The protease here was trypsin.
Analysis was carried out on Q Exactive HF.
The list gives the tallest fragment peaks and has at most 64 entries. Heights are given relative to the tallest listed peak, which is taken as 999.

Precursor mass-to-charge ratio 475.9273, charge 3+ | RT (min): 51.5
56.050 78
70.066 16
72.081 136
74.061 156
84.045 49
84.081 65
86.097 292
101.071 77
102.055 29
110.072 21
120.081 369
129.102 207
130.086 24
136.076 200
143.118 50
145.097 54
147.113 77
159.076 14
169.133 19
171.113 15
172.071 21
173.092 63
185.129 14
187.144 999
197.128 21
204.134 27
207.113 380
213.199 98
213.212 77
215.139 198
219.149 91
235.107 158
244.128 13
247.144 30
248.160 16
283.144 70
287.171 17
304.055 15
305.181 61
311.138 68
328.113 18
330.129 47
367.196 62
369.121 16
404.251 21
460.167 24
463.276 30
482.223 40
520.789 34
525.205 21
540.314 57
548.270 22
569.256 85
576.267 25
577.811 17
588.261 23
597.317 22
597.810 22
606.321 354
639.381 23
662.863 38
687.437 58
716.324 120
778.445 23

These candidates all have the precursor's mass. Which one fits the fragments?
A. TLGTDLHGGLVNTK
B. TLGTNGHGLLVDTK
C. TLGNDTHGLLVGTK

It's C: TLGNDTHGLLVGTK. Matching b and y ions: 7 for A, 7 for B and 12 for C.

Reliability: very strong
Peak assignments:
mz,ion
147.11,y1
74.06,y1++
248.16,y2
305.18,y3
404.25,y4
687.44,y7
463.28,y9++
520.79,y10++
577.81,y11++
606.32,y12++
662.86,y13++
215.14,b2
129.10,y1-H2O
130.09,y1-NH3
287.17,y3-H2O
597.32,y12-H2O++
597.81,y12-NH3++
197.13,b2-H2O
187.14,a2
143.12,internal LG-CO
159.08,internal GT
171.11,internal LG
172.07,internal GN
72.08,Imm-V
84.08,Imm-K-NH3
86.10,Imm-L/I
110.07,Imm-H